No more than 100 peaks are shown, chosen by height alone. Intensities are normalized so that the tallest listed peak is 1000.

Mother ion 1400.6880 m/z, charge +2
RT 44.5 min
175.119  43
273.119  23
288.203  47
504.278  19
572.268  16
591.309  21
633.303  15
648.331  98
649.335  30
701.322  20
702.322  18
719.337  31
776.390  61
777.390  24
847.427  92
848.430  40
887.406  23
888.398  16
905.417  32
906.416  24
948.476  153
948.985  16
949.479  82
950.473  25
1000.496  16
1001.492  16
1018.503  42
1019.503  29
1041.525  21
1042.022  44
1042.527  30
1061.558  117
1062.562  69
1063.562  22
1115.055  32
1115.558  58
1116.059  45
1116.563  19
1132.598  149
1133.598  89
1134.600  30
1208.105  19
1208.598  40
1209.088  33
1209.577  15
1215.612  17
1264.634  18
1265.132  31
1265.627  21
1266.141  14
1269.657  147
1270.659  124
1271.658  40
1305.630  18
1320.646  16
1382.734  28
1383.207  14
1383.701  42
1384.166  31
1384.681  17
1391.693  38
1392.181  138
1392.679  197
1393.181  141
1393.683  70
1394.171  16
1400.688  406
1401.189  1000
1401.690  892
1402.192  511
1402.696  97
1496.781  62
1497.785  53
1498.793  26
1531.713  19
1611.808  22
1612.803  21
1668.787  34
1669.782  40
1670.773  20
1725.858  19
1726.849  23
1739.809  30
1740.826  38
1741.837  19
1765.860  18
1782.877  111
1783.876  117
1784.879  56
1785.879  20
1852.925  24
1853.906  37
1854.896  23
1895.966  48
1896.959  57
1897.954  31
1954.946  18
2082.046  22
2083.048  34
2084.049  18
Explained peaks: 175.119 [y(1) +R], 288.203 [y(2) +L], 504.278 [y(4) +SE], 591.309 [y(5) +S], 648.331 [y(6) +G], 776.390 [y(7) +Q], 847.427 [y(8) +A], 948.476 [y(9) +T], 1061.558 [y(10) +L], 1132.598 [y(11) +A], 1269.657 [y(12) +H], 1382.734 [y(13) +I], 1496.781 [y(14) +N], 1611.808 [y(15) +D], 1725.858 [y(16) +N], 1782.877 [y(17) +G], 1895.966 [y(18) +L], 2082.046 [y(19) +W], 1041.525 [y(19)^2+], 1115.055 [y(20)^2+ +F], 1264.634 [y(23)^2+ +LGE], 273.119 [b(3) +GSQ], 572.268 [b(6) +LGE], 719.337 [b(7) +F], 905.417 [b(8) +W], 1018.503 [b(9) +L], 1531.713 [b(14)], 1668.787 [b(15) +H], 1739.809 [b(16) +A], 1115.558 [y(11)-17], 1765.860 [y(17)-17], 701.322 [b(7)-18], 887.406 [b(8)-18], 888.398 [b(8)-17], 1000.496 [b(9)-18], 1391.693 [precursor-18^2+], 1392.181 [precursor-17^2+], 1400.688 [precursor^2+], 649.335 [y(6) iso1], 702.322 [b(7)-18 iso1], 777.390 [y(7) iso1], 848.430 [y(8) iso1], 906.416 [b(8) iso1], 949.479 [y(9) iso1], 1001.492 [b(9)-18 iso1], 1019.503 [b(9) iso1], 1042.022 [y(19)^2+ iso1], 1042.527 [y(19)^2+ iso2], 1062.562 [y(10) iso1], 1063.562 [y(10) iso2], 1116.563 [y(11)-17 iso1], 1133.598 [y(11) iso1], 1134.600 [y(11) iso2], 1265.132 [y(23)^2+ iso1], 1265.627 [y(23)^2+ iso2], 1270.659 [y(12) iso1], 1271.658 [y(12) iso2], 1392.679 [precursor-17^2+ iso1], 1393.181 [precursor-17^2+ iso2], 1393.683 [precursor-17^2+ iso3], 1401.189 [precursor^2+ iso1], 1401.690 [precursor^2+ iso2], 1402.192 [precursor^2+ iso3], 1497.785 [y(14) iso1], 1498.793 [y(14) iso2], 1612.803 [y(15) iso1], 1669.782 [b(15) iso1], 1670.773 [b(15) iso2], 1726.849 [y(16) iso1], 1740.826 [b(16) iso1], 1741.837 [b(16) iso2], 1783.876 [y(17) iso1], 1784.879 [y(17) iso2], 1785.879 [y(17) iso3], 1896.959 [y(18) iso1], 1897.954 [y(18) iso2], 2083.048 [y(19) iso1], 2084.049 [y(19) iso2]
Peptide: GSQLGEFWLGNDNIHALTAQGSSELR (prob. 0.99)
Calculated monoisotopic mass: 2799.3576 Da | Explained intensity: 92% | Backbone bonds with an ion: 20 of 25 | From protein: Ficolin-1 (FCN1, O00602) | Location: 180-205 | Residues whose order the peaks leave open: G1-Q3, L4-E6, S23-E24

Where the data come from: The biological source of the sample is Homo sapiens. Fragmentation type: HCD.